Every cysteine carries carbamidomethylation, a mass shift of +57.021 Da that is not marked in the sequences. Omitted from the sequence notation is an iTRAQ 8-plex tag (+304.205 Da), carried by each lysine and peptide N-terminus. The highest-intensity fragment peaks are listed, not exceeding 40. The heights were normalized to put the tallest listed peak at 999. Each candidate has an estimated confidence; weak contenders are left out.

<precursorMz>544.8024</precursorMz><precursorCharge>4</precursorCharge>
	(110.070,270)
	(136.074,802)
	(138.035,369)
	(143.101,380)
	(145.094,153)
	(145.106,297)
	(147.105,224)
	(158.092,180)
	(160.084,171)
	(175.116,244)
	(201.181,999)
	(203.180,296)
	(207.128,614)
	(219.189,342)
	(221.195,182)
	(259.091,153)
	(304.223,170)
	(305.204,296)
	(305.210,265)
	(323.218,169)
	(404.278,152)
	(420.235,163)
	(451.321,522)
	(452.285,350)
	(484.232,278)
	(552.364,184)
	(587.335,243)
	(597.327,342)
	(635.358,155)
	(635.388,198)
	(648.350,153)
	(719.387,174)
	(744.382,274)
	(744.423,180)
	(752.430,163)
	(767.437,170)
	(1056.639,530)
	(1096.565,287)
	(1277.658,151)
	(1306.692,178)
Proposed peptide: AGHPM(ox)GGPAPIIAVPPAFR
Match confidence: 0.55
Alternatives: none found
Matched peaks: 110.070: immonium H | 158.092: y1-17 | 175.116: y1 | 305.210: tag ion | 587.335: y5 | 1096.565: b9 | 1306.692: b11

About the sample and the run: Material from Arachis hypogaea was analysed. Conditions of this sample: run type: fraction series; material: shell; extract: high-pH reversed-phase peptide fraction; itraq channels: mixed treatment conditions. The digest was prepared with trypsin. Instrument used: TripleTOF 5600.